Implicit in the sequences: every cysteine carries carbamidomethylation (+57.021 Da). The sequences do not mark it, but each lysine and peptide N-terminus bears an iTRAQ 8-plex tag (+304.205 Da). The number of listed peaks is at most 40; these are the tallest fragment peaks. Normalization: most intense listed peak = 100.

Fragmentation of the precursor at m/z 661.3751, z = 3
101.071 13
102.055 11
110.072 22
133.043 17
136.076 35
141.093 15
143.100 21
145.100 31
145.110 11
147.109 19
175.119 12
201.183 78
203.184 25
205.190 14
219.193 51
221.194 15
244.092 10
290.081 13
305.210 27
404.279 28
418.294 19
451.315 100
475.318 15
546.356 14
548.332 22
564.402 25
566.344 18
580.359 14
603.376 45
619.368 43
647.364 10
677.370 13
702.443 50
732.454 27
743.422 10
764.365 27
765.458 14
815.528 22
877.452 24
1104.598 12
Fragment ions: y1 +K 451.315, y2 +D 566.344, b1 +V 404.279, b2 +A 475.318, b3 +A 546.356, b4 +G 603.376, b5 +V 702.443, b6 +L 815.528, b8 +CE 1104.598, y2-H2O 548.332, y3-NH3 677.370, immonium Q 101.071, immonium E 102.055, immonium C(cam) 133.043, cleaved tag 305.210
Sequence: VAAGVLCELAQDK, probability 0.99
Chemical formula: C72[13C]14H148N22[15N]2O26S
Calculated mass: 1981.1128 Da
Explained intensity: 41%
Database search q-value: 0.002
Order not fixed by the main ion series: C7-E8, L9-Q11

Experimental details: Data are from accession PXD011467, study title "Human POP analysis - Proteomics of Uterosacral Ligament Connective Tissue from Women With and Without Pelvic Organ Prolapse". Sampled organism(s): Homo sapiens. Conditions of this sample: material: uterosacral ligament connective tissue. Protease for the digest: trypsin. The experiment used Q Exactive as its mass spectrometer.